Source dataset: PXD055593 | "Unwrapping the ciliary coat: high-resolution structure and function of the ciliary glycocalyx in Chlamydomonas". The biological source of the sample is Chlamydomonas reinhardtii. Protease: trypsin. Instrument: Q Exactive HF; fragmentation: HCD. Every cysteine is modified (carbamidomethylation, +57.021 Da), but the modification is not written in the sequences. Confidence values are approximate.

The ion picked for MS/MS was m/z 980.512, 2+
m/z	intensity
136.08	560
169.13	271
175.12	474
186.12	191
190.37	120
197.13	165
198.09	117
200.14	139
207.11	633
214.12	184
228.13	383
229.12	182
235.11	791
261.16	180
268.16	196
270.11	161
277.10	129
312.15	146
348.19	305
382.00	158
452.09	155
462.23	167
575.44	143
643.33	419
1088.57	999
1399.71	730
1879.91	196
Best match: AYINVPVDGPYKPAHYR (strong, 90%)
Modifications: none
Formula: C92H134N24O24
Monoisotopic mass: 1959.0003 Da
Explained intensity: 81%
Bond coverage: 7 of 16
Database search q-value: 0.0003
Taxon: Chlamydomonas reinhardtii
Specificity: one end was not made by the enzyme
Stretches of unproven order: A1-Y2, P6-D8, G9-K12, P13-Y16
Peak assignments: 136.08 -> imm. Y, 169.13 -> int(VP-CO), 175.12 -> y1, 186.12 -> int(NV-CO), 197.13 -> int(VP), 200.14 -> int(IN-CO), 207.11 -> a2, 214.12 -> int(NV), 228.13 -> int(IN), 235.11 -> b2, 270.11 -> int(DGP), 312.15 -> int(PVD), 348.19 -> b3, 462.23 -> b4, 643.33 -> y5, 1088.57 -> y9, 1399.71 -> y12